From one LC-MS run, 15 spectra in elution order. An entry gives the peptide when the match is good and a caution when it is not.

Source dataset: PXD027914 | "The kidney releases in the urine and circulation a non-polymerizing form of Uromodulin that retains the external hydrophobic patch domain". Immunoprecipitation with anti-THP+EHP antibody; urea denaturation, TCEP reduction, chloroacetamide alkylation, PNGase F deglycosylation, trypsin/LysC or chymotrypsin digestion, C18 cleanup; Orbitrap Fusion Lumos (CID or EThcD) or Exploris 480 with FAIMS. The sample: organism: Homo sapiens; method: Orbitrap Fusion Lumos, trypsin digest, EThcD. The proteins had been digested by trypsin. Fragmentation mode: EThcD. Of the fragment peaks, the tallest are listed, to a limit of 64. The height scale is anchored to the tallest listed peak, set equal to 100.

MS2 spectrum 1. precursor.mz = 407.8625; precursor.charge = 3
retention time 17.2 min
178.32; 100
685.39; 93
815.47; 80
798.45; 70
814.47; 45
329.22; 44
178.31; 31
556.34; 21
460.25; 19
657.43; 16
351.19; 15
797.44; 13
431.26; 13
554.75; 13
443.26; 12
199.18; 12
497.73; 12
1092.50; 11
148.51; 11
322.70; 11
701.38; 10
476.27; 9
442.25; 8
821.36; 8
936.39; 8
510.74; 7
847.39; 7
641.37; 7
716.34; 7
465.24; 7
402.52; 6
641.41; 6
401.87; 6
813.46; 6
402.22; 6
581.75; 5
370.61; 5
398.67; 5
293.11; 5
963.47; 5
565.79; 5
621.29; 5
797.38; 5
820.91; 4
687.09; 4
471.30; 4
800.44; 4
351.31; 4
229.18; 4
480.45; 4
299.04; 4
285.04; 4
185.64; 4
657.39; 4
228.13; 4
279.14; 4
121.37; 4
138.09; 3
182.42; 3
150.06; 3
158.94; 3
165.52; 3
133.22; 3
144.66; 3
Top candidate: LNMMNAEDRK
Confidence: very likely
Also possible: none
Assigned peaks: 497.73 y8 2+, 554.75 y9 2+ +N, 402.22 z3 +DRK, 716.34 z6 +NAE, 847.39 z7 +M, 228.13 b2 +LN, 621.29 c5, 821.36 c7 +AE, 936.39 c8 +D, 1092.50 c9 +R

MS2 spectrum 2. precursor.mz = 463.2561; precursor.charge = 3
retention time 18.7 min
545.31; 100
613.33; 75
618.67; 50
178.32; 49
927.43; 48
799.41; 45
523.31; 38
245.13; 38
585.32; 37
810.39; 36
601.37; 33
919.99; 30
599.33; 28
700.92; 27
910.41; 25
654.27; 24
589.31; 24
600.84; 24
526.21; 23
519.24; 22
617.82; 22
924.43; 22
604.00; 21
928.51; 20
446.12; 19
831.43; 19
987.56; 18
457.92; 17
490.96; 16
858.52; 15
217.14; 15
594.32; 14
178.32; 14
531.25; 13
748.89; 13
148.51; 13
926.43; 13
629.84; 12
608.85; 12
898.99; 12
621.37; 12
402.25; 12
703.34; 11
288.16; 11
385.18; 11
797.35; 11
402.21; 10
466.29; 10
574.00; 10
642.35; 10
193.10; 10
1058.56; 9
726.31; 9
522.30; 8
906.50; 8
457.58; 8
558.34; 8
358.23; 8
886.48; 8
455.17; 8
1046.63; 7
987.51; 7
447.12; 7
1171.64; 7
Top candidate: NGNVEATKVGALSK
Confidence: very likely
Also possible: none
Assigned peaks: 608.85 y12 2+, 402.25 z4, 558.34 z6 +VG, 858.52 z9 +ATK, 987.56 z10 +E, 600.84 z12 2+ +NV, 385.18 b4, 402.21 c4, 531.25 c5 +E, 703.34 c7 +AT, 831.43 c8 +K, 1058.56 c11 +VGA, 1171.64 c12 +L, 629.84 c13 2+ +S, 457.58 precursor-NH3 3+

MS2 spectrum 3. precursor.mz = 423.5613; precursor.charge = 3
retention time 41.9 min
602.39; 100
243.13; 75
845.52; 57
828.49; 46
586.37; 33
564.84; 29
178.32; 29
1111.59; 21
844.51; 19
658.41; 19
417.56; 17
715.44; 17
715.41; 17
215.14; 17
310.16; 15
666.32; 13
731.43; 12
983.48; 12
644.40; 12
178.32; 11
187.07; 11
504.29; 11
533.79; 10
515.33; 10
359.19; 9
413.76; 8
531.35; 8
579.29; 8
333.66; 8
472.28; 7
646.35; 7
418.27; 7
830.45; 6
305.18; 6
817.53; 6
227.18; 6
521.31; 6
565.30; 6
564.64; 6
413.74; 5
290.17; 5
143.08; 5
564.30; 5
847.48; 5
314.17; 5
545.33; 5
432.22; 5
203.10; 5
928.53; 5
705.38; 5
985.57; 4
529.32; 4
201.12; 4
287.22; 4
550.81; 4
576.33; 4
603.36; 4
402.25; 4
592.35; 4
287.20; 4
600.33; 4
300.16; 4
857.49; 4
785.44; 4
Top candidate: RIAYVSFEQR
Confidence: very likely
Also possible: none
Assigned peaks: 432.22 y3 +EQR, 579.29 y4 +F, 666.32 y5 +S, 333.66 y5 2+, 983.48 z8, 504.29 b4, 603.36 b5 +V, 287.22 c2 +RI, 521.31 c4 +AY, 1111.59 c9, 417.56 precursor-H2O 3+

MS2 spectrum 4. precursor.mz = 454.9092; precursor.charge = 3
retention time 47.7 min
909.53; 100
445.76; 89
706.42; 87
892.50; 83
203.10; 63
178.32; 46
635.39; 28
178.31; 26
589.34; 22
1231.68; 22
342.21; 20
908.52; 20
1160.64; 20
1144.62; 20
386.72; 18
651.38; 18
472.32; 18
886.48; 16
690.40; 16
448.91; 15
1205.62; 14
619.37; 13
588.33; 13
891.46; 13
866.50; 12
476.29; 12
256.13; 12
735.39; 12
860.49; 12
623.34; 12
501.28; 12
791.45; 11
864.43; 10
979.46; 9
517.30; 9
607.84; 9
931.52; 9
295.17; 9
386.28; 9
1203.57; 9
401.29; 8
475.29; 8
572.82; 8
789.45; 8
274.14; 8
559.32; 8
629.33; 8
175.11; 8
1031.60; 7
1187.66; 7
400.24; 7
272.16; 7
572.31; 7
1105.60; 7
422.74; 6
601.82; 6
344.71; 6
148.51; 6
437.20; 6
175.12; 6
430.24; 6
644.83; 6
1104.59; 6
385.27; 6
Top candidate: QNAFTREDLLR
Confidence: very likely
Also possible: none
Assigned peaks: 175.12 y1 +R, 401.29 y3 +LL, 385.27 z3 +LLR, 629.33 z5 +ED, 886.48 z7 +TR, 1104.59 z9 +AF, 735.39 c6, 864.43 c7 +E, 979.46 c8 +D, 1205.62 c10 +LL, 386.28 z3+H, 1105.60 z9+H, 448.91 precursor-H2O 3+

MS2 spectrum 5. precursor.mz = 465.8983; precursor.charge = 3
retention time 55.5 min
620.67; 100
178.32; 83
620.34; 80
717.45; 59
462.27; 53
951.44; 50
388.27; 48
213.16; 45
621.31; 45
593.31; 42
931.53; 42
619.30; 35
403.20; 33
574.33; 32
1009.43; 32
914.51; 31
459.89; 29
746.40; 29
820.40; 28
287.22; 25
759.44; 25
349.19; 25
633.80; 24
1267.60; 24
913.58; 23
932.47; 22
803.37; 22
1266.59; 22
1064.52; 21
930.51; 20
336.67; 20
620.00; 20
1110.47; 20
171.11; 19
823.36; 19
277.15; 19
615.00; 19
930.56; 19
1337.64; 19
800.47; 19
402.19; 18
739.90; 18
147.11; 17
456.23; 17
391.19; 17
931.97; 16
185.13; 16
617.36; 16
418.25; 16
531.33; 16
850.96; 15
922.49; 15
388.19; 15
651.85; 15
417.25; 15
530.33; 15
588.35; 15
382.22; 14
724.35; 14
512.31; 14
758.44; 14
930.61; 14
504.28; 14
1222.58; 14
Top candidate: LRTEGDMMLAMK
Confidence: near certain
Also possible: none
Assigned peaks: 147.11 y1 +K, 349.19 y3 +AM, 462.27 y4 +L, 593.31 y5 +M, 724.35 y6 +M, 823.36 z7, 1009.43 z9 +EG, 1110.47 z10 +T, 336.67 b6 2+, 803.37 b7 +M, 402.19 b7 2+, 287.22 c2 +LR, 388.27 c3 +T, 574.33 c5 +EG, 820.40 c7 +DM, 951.44 c8 +M, 1064.52 c9 +L, 1266.59 c11 +AM, 633.80 c11 2+, 459.89 precursor-H2O 3+, 1267.60 c11 isotope
Likely also present: GLDLIAQAK [z=2] - 171.11 b2, 417.25 y4, 512.31 b5, 530.33 y5, 758.44 y7

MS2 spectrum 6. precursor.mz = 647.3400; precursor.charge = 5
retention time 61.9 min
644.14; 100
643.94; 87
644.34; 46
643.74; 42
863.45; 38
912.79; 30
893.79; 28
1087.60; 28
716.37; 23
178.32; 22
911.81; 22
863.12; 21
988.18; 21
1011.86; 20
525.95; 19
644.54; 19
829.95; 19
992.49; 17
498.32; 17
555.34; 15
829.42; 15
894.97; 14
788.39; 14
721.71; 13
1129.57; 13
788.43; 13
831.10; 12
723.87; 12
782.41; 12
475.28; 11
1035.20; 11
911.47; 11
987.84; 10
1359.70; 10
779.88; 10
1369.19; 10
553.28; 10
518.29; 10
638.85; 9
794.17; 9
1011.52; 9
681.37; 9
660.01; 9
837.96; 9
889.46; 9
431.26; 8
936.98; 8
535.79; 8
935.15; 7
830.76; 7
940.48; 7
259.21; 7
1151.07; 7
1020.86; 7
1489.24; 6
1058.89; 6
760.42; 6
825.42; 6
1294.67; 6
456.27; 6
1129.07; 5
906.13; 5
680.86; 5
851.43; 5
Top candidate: LKDGSEIEVVNASSEVPTTPTEHLQGKPAAK
Confidence: near certain
Also possible: none
Assigned peaks: 475.28 y9 2+, 638.85 y12 2+ +PTE, 788.43 y15 2+ +PTT, 525.95 y15 3+, 837.96 y16 2+ +V, 660.01 y19 3+ +SSE, 721.71 y21 3+ +NA, 830.76 y24 3+ +EVV, 911.47 y26 3+ +EI, 940.48 y27 3+ +S, 498.32 z5, 555.34 z6 +G, 681.37 z13 2+, 829.95 z16 2+ +VPT, 716.37 z21 3+, 782.41 z23 3+ +VV, 825.42 z24 3+ +E, 863.12 z25 3+ +I, 906.13 z26 3+ +E, 935.15 z27 3+ +S, 992.49 z29 3+ +DG, 535.79 b10 2+, 779.88 b15 2+, 829.42 b16 2+ +V, 259.21 c2 +LK, 431.26 c4 +DG, 518.29 c5 +S, 760.42 c7 +EI, 889.46 c8 +E, 1087.60 c10 +VV, 1359.70 c13 +NAS, 723.87 c14 2+ +S, 788.39 c15 2+ +E, 936.98 c18 2+ +VPT, 1151.07 c22 2+, 893.79 c25 3+ +HLQ, 912.79 c26 3+ +G, 987.84 c28 3+ +KP, 1011.52 c29 3+ +A, 1035.20 c30 3+ +A, 680.86 y13-NH3 2+, 643.74 precursor-H2O 5+, 643.94 precursor-NH3 5+, 644.14 precursor-NH3 5+ isotope, 644.34 precursor-NH3 5+ 2nd isotope, 644.54 precursor-NH3 5+ 3rd isotope, 831.10 y24 3+ isotope, 863.45 z25 3+ isotope, 911.81 y26 3+ isotope, 988.18 c28 3+ isotope, 1011.86 c29 3+ isotope

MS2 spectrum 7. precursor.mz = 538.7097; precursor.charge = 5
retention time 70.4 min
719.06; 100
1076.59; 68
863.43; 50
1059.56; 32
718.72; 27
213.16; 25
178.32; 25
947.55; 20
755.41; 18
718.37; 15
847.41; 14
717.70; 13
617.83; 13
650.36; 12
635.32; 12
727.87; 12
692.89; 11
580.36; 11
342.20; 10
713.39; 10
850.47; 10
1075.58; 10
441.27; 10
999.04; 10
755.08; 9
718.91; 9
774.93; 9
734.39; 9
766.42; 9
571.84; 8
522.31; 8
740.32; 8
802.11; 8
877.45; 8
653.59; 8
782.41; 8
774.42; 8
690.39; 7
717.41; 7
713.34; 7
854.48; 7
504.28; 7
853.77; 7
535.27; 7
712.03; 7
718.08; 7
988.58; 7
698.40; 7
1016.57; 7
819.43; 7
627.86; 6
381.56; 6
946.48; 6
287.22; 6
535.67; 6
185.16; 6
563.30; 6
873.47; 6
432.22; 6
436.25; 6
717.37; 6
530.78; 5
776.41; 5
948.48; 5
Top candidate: LRHAANIPAVVYGGNKPAESVTILAK
Confidence: very likely
Also possible: none
Assigned peaks: 692.89 y14 2+, 774.42 y15 2+ +Y, 627.86 z12 2+, 766.42 z15 2+ +YGG, 802.11 z24 3+, 522.31 b10 2+, 571.84 b11 2+ +V, 381.56 b11 3+, 287.22 c2 +LR, 580.36 c11 2+, 718.91 c14 2+ +YGG, 755.08 c22 3+, 755.41 c22 3+ isotope, 774.93 y15 2+ isotope
Likely also present: LVEVMDTLR [z=2] - 213.16 b2, 342.20 b3, 441.27 b4, 504.28 y4, 635.32 y5, 734.39 y6, 863.43 y7

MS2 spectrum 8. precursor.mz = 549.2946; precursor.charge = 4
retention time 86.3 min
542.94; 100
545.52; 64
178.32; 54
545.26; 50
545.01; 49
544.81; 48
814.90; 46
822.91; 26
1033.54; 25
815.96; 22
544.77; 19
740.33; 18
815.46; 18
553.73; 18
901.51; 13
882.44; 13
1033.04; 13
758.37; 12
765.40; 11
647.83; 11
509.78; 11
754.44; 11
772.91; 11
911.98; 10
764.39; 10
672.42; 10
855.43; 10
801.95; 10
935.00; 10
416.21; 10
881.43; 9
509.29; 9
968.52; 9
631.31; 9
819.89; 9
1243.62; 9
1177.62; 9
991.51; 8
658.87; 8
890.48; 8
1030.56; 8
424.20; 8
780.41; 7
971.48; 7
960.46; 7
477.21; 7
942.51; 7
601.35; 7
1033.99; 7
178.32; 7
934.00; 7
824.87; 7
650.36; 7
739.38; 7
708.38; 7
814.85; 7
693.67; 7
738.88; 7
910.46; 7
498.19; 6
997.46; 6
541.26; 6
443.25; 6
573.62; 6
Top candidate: VPDSKPIFEFNPSHPLIEK
Confidence: very likely
Also possible: none
Assigned peaks: 509.78 z9 2+, 647.83 z11 2+ +EF, 890.48 z15 2+, 934.00 z16 2+ +S, 991.51 z17 2+ +D, 416.21 c4, 754.44 c7 +KPI, 901.51 c8 +F, 1030.56 c9 +E, 1177.62 c10 +F, 855.43 c15 2+, 911.98 c16 2+ +L, 968.52 c17 2+ +I, 1033.04 c18 2+ +E, 1033.54 c18 2+ isotope

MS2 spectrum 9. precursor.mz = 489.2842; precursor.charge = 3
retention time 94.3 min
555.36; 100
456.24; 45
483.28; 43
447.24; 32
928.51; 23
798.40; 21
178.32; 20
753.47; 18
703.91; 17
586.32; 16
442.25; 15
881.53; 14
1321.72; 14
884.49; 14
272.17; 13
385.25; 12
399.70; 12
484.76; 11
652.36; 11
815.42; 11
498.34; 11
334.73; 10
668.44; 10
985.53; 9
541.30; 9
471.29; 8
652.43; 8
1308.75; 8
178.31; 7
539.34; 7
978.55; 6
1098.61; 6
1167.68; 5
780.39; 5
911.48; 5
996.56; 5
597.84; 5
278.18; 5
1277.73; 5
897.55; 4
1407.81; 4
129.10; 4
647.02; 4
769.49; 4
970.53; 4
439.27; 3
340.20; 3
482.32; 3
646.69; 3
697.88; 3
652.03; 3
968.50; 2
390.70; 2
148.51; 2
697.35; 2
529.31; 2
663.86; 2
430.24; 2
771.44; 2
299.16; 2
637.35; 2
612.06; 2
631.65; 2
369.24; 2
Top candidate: KDPLDQTIGLIPR
Confidence: near certain
Also possible: none
Assigned peaks: 272.17 y2 +PR, 385.25 y3 +I, 498.34 y4 +L, 555.36 y5 +G, 278.18 y5 2+, 668.44 y6 +I, 334.73 y6 2+, 769.49 y7 +T, 897.55 y8 +Q, 369.24 z3 +IPR, 482.32 z4 +L, 539.34 z5 +G, 652.43 z6 +I, 753.47 z7 +T, 881.53 z8 +Q, 996.56 z9 +D, 1321.72 z12 +DPL, 697.35 b6, 798.40 b7 +T, 399.70 b7 2+, 911.48 b8 +I, 456.24 b8 2+, 968.50 b9 +G, 484.76 b9 2+, 541.30 b10 2+ +L, 597.84 b11 2+ +I, 471.29 c4, 586.32 c5 +D, 815.42 c7 +QT, 928.51 c8 +I, 985.53 c9 +G, 1098.61 c10 +L, 1308.75 c12 +IP, 780.39 b7-H2O, 390.70 b7-H2O 2+, 447.24 b8-H2O 2+, 483.28 precursor-H2O 3+

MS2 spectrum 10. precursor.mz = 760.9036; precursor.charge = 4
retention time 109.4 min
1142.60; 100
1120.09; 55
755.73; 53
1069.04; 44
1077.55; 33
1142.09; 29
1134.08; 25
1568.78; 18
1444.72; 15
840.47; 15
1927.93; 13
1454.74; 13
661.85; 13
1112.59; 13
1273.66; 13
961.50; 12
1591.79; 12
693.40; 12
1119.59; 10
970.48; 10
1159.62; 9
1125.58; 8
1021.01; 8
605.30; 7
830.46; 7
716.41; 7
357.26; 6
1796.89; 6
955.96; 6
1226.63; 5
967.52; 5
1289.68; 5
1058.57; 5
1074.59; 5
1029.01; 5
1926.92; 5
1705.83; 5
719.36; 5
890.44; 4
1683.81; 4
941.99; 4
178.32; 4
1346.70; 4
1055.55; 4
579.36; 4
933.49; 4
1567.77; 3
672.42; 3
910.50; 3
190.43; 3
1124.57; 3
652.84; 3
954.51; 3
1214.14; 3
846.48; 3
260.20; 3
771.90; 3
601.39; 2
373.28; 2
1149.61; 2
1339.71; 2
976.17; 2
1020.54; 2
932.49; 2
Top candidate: VQAVQQFGGNIKPDQLPAELFEEQAKR
Confidence: very likely
Also possible: none
Assigned peaks: 1020.54 y8, 1149.61 y9 +E, 771.90 z13 2+, 941.99 z16 2+ +KPD, 1055.55 z18 2+ +NI, 1112.59 z20 2+ +GG, 1142.60 b11, 932.49 c9, 1159.62 c11 +NI, 1214.14 c22 2+, 890.44 y7-NH3, 1124.57 b11-H2O, 1125.58 b11-NH3, 1058.57 b20-H2O 2+
Likely also present: IITHPNFNGNTLDNDIMLIK [z=3] - 260.20 y2, 373.28 y3, 846.48 y7, 961.50 y8, 1074.59 y9, 1289.68 y11, 1346.70 y12

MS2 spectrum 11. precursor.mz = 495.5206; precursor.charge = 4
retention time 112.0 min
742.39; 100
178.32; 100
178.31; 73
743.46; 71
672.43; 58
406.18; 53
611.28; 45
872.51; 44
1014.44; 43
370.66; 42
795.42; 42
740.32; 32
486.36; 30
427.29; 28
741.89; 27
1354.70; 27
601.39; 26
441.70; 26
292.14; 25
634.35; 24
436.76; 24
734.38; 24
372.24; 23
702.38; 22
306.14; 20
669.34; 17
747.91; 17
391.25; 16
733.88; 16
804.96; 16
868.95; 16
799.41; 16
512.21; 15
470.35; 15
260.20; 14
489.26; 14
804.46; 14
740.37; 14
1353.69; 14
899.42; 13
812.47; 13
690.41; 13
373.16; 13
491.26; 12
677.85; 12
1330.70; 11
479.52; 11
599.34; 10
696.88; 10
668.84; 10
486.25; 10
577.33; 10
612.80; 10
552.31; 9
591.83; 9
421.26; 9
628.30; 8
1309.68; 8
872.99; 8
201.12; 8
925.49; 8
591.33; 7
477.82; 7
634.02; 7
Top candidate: M[+15.9949]AHIELASPVAHIWFLK
Confidence: near certain
Also possible: none
Assigned peaks: 260.20 y2 +LK, 599.34 y10 2+, 812.47 y14 2+, 391.25 z3 +FLK, 577.33 z4 +W, 690.41 z5 +I, 591.33 z10 2+, 747.91 z13 2+ +ELA, 804.46 z14 2+ +I, 872.99 z15 2+ +H, 373.16 c3 +M[+15.9949]AH, 486.25 c4 +I, 799.41 c7 +ELA, 702.38 c13 2+, 795.42 c14 2+ +W, 868.95 c15 2+ +F, 925.49 c16 2+ +L, 479.52 precursor-CH4SO 4+, 491.26 precursor-NH3 4+, 591.83 z10 2+ isotope, 804.96 z14 2+ isotope

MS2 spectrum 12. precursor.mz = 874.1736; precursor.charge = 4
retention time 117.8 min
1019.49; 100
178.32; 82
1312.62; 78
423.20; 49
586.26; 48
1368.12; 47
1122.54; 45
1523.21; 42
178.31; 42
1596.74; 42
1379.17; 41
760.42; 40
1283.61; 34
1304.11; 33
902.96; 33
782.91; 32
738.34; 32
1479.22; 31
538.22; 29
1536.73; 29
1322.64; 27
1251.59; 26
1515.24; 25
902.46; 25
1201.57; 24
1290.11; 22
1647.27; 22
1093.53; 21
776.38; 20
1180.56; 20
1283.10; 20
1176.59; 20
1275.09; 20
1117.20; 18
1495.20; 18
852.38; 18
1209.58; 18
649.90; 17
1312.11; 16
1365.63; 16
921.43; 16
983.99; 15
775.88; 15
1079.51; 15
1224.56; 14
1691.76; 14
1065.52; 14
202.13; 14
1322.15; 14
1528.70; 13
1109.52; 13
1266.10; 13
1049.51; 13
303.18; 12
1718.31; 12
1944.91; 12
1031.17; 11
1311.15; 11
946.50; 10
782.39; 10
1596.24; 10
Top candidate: AGNYDLSNLQSANYYRPSWTETWRPGFTAK
Confidence: near certain
Also possible: none
Assigned peaks: 1209.58 y20 2+, 202.13 z2 +AK, 303.18 z3 +T, 760.42 z7, 946.50 z8 +W, 1176.59 z10 +ET, 775.88 z13 2+ +SWT, 902.46 z15 2+ +RP, 983.99 z16 2+ +Y, 1065.52 z17 2+ +Y, 1122.54 z18 2+ +N, 1201.57 z20 2+ +SA, 1322.15 z22 2+ +LQ, 1379.17 z23 2+ +N, 1479.22 z25 2+ +LS, 1536.73 z26 2+ +D, 1117.20 z28 3+ +NY, 423.20 c4, 538.22 c5 +D, 738.34 c7 +LS, 852.38 c8 +N, 1093.53 c10 +LQ, 1180.56 c11 +S, 1251.59 c12 +A, 1365.63 c13 +N, 1528.70 c14 +Y, 1691.76 c15 +Y, 1944.91 c17 +RP, 1109.52 c19 2+ +SW, 1224.56 c21 2+ +TE, 1275.09 c22 2+ +T, 1368.12 c23 2+ +W, 1523.21 c26 2+ +RPG, 1596.74 c27 2+ +F, 1647.27 c28 2+ +T, 776.38 z13 2+ isotope, 902.96 z15 2+ isotope, 1322.64 z22 2+ isotope

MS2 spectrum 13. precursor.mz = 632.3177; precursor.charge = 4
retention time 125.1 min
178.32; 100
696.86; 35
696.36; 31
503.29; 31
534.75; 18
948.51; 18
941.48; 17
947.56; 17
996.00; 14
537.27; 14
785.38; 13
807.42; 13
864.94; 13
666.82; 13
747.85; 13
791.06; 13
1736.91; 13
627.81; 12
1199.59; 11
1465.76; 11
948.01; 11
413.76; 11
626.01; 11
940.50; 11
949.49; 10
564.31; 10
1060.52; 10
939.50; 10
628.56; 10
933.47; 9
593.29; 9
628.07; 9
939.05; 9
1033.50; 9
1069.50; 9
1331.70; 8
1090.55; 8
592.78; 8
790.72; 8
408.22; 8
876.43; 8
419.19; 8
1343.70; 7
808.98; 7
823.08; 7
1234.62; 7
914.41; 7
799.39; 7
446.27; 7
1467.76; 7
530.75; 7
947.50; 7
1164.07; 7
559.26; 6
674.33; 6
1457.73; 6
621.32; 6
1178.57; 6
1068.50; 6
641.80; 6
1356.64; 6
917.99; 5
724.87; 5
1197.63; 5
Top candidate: VGSFEQALIAYFNRDHAELM[+15.9949]AK
Confidence: near certain
Also possible: none
Assigned peaks: 674.33 y11 2+, 790.72 y20 3+, 799.39 z7, 914.41 z8 +D, 592.78 z10 2+ +NR, 747.85 z12 2+ +YF, 996.00 z17 2+, 1060.52 z18 2+ +E, 785.38 z20 3+ +SF, 408.22 c4, 537.27 c5 +E, 1343.70 c12, 1457.73 c13 +N, 807.42 c14 2+ +R, 864.94 c15 2+ +D, 933.47 c16 2+ +H, 1033.50 c18 2+ +AE, 1069.50 y9-NH3, 627.81 precursor-H2O 4+, 593.29 z10 2+ isotope, 628.07 precursor-H2O 4+ isotope, 791.06 y20 3+ isotope

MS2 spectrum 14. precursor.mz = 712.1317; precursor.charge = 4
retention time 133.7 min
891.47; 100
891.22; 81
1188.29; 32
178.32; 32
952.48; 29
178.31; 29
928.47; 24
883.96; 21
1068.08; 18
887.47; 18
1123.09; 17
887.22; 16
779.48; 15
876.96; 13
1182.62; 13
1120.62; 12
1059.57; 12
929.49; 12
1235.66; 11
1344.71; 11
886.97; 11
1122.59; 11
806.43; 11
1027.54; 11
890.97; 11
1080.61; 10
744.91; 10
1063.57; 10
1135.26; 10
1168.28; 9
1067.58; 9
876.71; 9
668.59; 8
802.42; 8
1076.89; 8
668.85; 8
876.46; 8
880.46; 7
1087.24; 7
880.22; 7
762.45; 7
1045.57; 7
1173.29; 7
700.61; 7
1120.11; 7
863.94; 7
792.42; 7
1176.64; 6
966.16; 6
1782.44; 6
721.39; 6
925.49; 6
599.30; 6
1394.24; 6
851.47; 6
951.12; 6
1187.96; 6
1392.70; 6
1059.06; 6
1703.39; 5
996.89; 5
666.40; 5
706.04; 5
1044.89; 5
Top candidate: DYQALLASIKDRPDYHVIQTVMLR
Confidence: near certain
Also possible: none
Assigned peaks: 1080.61 z9, 806.43 z13 2+, 863.94 z14 2+ +D, 1063.57 z18 2+, 1120.11 z19 2+ +L, 1176.64 z20 2+ +L, 721.39 c6, 792.42 c7 +A, 1235.66 c11, 744.91 c13 2+ +RP, 802.42 c14 2+ +D, 883.96 c15 2+ +Y, 952.48 c16 2+ +H, 706.04 c18 3+ +VI, 1122.59 c19 2+ +Q, 1344.71 c23 2+, 1027.54 y17-NH3 2+, 1120.62 z19 2+ isotope, 1123.09 c19 2+ isotope

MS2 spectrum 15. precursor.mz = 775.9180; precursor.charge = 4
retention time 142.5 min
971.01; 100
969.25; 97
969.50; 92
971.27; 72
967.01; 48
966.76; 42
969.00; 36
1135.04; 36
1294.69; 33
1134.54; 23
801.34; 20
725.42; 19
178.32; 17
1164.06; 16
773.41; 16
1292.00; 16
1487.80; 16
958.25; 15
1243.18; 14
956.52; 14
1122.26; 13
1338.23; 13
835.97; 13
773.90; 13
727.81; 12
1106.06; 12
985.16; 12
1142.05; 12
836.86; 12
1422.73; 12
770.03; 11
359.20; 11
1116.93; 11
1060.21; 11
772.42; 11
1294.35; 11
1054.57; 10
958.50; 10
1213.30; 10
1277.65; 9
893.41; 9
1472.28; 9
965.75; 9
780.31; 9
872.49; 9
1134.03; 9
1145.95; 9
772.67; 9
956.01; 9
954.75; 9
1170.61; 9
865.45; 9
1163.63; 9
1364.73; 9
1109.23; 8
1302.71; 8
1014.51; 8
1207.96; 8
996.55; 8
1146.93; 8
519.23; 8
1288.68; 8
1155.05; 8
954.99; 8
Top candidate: IKDQVDQLEHVILAGFSHQPVIELSER
Confidence: toss-up
Also possible: none
Assigned peaks: 1294.69 y11, 1054.57 z9, 1364.73 z24 2+, 956.01 c17 2+, 1243.18 c22 2+, 1472.28 c26 2+, 1277.65 y11-NH3, 956.52 c17 2+ isotope